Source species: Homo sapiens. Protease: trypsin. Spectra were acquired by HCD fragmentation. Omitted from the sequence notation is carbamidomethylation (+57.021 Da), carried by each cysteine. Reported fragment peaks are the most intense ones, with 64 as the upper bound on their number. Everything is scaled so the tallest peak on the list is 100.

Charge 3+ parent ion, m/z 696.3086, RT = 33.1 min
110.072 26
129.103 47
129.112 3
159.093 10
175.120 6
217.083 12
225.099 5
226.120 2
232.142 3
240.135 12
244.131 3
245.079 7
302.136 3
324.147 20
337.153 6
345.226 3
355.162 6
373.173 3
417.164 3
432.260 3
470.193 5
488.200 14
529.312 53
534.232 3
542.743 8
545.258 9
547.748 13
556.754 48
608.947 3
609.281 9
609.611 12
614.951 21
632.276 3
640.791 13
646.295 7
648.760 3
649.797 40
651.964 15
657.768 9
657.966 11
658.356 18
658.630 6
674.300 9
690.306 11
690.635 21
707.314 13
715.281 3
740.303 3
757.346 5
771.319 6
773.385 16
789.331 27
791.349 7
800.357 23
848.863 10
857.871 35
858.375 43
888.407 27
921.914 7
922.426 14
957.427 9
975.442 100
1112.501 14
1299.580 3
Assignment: N[+0.9840]EKDSVDWHSDDEPSLGR [99%]
Formula: C86H127N25O36 | Explained intensity: 82% | Precursor neutral mass: 2085.904 Da | Stretches of unproven order: S5-V6
Peak identities:
110.072 26 imm(H)
129.103 47 unassigned
129.112 3 imm(R)
159.093 10 imm(W)
175.120 6 y1
217.083 12 a2
225.099 5 int(HS)
226.120 2 unassigned
232.142 3 y2
240.135 12 unassigned
244.131 3 int(KD)
245.079 7 b2
302.136 3 int(DSV)
324.147 20 int(WH)
337.153 6 unassigned
345.226 3 y3
355.162 6 b3-H2O
373.173 3 b3
417.164 3 int(DSVD)
432.260 3 y4
470.193 5 b4-H2O
488.200 14 b4
529.312 53 y5
534.232 3 unassigned
542.743 8 unassigned
545.258 9 unassigned
547.748 13 y10-H2O++
556.754 48 y10++
608.947 3 unassigned
609.281 9 unassigned
609.611 12 unassigned
614.951 21 y16+++
632.276 3 unassigned
640.791 13 y11-H2O++
646.295 7 unassigned
648.760 3 b11-H2O++
649.797 40 y11++
651.964 15 unassigned
657.768 9 b11++
657.966 11 y17+++
658.356 18 y6
658.630 6 unassigned
674.300 9 b6
690.306 11 parent-H2O+++
690.635 21 parent-NH3+++
707.314 13 y12++
715.281 3 b12++
740.303 3 unassigned
757.346 5 unassigned
771.319 6 b7-H2O
773.385 16 y7
789.331 27 b7
791.349 7 y14-H2O++
800.357 23 y14++
848.863 10 y15-H2O++
857.871 35 y15++
858.375 43 y15++ isotope
888.407 27 y8
921.914 7 y16++
922.426 14 unassigned
957.427 9 y9-H2O
975.442 100 y9
1112.501 14 y10
1299.580 3 unassigned